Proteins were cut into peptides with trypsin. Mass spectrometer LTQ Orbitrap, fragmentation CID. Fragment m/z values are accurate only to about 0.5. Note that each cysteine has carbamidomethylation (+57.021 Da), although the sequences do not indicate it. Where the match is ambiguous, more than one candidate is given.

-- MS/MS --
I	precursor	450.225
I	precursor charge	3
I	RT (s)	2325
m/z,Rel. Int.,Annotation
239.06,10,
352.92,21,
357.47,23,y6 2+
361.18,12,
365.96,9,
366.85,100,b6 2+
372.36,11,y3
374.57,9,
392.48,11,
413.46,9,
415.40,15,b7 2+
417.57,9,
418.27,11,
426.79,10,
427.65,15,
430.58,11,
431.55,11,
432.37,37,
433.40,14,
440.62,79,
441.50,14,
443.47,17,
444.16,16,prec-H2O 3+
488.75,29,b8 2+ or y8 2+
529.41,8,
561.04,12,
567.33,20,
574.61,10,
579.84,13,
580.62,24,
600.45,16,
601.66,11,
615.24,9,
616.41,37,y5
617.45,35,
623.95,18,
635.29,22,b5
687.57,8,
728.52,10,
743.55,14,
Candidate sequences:
  M(+15.99)PKDFPPFPQK with an M+1 precursor	possible, 40%
  M(+15.99)PKDFPPFPQ(+0.98)K	unlikely, 30%
The 1 Da shift has two readings: isotope or deamidation.
Precursor neutral mass: 1347.653 Da (M+1 peak)